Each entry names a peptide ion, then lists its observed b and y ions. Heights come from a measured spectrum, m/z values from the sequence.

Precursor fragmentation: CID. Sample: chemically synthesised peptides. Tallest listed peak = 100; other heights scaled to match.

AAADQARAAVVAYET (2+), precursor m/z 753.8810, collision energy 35
249.11 5 y(2)
412.17 17 y(3)
413.71 4 b(9)^2+
463.25 13 b(10)^2+
483.21 26 y(4)
512.78 19 b(11)^2+
528.24 1 b(6)
548.30 40 b(12)^2+
582.28 29 y(5)
629.83 20 b(13)^2+
647.33 1 y(12)^2+
681.35 13 y(6)
682.84 5 y(13)^2+
684.34 6 b(7)
694.35 93 b(14)^2+
823.42 1 y(8)
826.42 19 b(9)
925.48 64 b(10)
979.52 2 y(9)
1024.55 100 b(11)
1050.56 1 y(10)
1095.59 63 b(12)
1258.65 21 b(13)

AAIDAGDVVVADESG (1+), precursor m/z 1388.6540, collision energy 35
442.23 4 b(5)
478.18 2 y(5)
499.25 2 b(6)
577.25 4 y(6)
614.28 6 b(7)
676.31 4 y(7)
713.35 31 b(8)
775.38 5 y(8)
812.41 75 b(9)
911.48 100 b(10)
947.43 5 y(10)
982.52 51 b(11)
1018.47 8 y(11)
1097.55 39 b(12)
1133.50 10 y(12)
1226.59 82 b(13)
1246.58 11 y(13)
1313.62 88 b(14)

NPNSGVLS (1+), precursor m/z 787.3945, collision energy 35
326.15 3 b(3)
413.18 6 b(4)
462.26 9 y(5)
470.20 5 b(5)
569.27 90 b(6)
576.30 14 y(6)
673.35 26 y(7)
682.35 100 b(7)

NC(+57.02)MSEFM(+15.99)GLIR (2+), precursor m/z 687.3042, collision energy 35
275.08 44 b(2)
288.20 22 y(2)
303.18 1 y(5)^2+
401.29 5 y(3)
406.12 35 b(3)
441.23 2 y(7)^2+
458.31 37 y(4)
493.15 12 b(4)
550.27 2 y(9)^2+
605.34 31 y(5)
622.20 17 b(5)
630.28 27 y(10)^2+
752.41 60 y(6)
769.26 7 b(6)
881.45 35 y(7)
916.30 16 b(7)
968.49 100 y(8)
973.32 3 b(8)
1086.41 18 b(9)
1099.53 93 y(9)
1199.49 21 b(10)

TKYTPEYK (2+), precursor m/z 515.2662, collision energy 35
230.15 18 b(2)
310.18 21 y(2)
393.21 9 b(3)
464.74 6 y(7)^2+
494.26 7 b(4)
536.27 11 y(4)
637.32 18 y(5)
720.36 20 b(6)
800.38 100 y(6)
883.42 3 b(7)